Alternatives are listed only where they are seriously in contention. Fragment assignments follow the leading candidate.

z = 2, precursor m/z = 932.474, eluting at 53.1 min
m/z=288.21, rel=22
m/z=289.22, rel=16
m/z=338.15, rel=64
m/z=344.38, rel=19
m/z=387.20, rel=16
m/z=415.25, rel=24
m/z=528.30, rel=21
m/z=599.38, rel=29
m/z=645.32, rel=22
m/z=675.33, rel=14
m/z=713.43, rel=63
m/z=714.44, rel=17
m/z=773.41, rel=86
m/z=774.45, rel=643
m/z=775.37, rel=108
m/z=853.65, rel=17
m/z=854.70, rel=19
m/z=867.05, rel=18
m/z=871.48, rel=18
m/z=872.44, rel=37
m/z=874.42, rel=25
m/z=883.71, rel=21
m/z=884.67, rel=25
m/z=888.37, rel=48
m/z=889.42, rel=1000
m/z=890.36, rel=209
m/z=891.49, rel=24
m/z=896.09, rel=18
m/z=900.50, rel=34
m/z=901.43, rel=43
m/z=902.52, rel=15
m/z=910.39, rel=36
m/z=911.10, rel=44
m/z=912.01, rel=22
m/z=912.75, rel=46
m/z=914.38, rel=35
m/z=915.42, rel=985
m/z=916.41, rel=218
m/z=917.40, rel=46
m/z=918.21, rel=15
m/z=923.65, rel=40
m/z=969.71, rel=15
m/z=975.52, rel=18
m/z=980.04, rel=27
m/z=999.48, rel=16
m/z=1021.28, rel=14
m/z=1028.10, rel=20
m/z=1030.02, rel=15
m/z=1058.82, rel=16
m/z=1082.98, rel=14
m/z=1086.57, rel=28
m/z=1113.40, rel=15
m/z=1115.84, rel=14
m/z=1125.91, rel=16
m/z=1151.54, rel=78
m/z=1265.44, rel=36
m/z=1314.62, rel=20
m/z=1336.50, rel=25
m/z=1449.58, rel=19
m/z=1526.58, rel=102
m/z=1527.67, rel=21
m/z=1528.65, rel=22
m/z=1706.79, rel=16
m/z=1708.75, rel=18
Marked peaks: y2 at 338.15; y8 at 1151.54; y9 at 1265.44; y10 at 1336.50; b2 at 415.25; b3 at 528.30; b4 at 599.38; b5 at 713.43; b8 at 1086.57; b9 at 1314.62; b11 at 1526.58; a2 at 387.20; b5 13C at 714.44; b11 13C at 1527.67
Assignment: [TMT6plex]-NALANPLYC[Nethylmaleimide]PDYR [0.90]
Modified residues: a TMT 6/10/11-plex tag on the N-terminus and N-ethylmaleimide on C9
Chemical formula: C81[13C]4H127N20[15N]O24S
Theoretical neutral mass: 1862.9188 Da
Cleavages seen: 7 of 12
From protein: Cytochrome b-c1 complex subunit 2, mitochondrial (Uqcrc2, Q9DB77)
Species: Mus musculus
Observed mass: 1862.933 Da

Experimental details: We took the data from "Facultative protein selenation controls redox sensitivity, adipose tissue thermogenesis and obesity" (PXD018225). Sample species: Mus musculus. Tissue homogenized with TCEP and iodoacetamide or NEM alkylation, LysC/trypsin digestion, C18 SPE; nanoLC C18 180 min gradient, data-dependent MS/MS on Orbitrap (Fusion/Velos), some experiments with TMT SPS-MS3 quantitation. Protease: trypsin. Acquisition details: instrument LTQ Orbitrap Velos, fragmentation CID. Fragment masses are of low resolution, good to about 0.5 m/z.